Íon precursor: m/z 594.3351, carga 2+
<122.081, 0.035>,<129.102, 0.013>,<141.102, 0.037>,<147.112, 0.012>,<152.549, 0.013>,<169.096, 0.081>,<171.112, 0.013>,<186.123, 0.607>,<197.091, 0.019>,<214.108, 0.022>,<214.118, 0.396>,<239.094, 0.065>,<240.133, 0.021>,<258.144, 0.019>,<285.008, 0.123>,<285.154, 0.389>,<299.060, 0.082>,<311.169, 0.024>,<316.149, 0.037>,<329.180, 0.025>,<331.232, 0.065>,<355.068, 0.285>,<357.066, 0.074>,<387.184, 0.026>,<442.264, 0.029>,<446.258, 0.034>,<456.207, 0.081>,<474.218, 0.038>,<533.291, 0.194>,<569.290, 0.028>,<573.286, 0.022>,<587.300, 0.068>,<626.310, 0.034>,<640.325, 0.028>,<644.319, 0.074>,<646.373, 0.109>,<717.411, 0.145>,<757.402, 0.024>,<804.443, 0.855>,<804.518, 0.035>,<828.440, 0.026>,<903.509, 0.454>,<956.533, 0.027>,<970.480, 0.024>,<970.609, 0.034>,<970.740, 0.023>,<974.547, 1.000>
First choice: NVAVSALSDIAK - 99%
Modified residues: none
Theoretical neutral mass: 1186.6558 Da
Matched intensity: 76%
Protein's organism: Spironucleus salmonicida
Measured neutral mass: 1186.656 Da
Annotation: 129.102 = y1-H2O; 147.112 = y1; 171.112 = internal-VA; 186.123 = a2; 197.091 = b2-NH3; 214.118 = b2; 240.133 = internal-AVS-H2O; 258.144 = internal-AVS; 285.154 = b3; 316.149 = internal-LSD; 329.180 = internal-AVSA; 331.232 = y3; 387.184 = internal-ALSD; 446.258 = y4; 533.291 = y5; 646.373 = y6; 717.411 = y7; 804.443 = y8; 903.509 = y9; 956.533 = y10-H2O; 974.547 = y10

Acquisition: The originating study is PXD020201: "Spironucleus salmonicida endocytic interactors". The specimen is from Spironucleus salmonicida. The study looks at the endocytic system of Giardia lamblia and related metamonads, including clathrin heavy chain (CHC) and light chain across lineages. For Spironucleus salmonicida, HA-tagged CHC interactors were identified by native (non-cross-linked) co-immunoprecipitation, with co-IPs from non-transgenic wild-type parasites as controls. Native anti-HA co-immunoprecipitation from wild-type and HA-CHC transgenic S. salmonicida trophozoites without cross-linking; SDS-PAGE, Instant blue staining, in-gel trypsin digestion; label-free LC-MS/MS on Orbitrap Fusion Lumos; Scaffold spectral-count filtering. Recorded for this sample: extract: native anti-HA co-immunoprecipitation eluate. Digested with trypsin. The mass spectrometer was Orbitrap Fusion Lumos.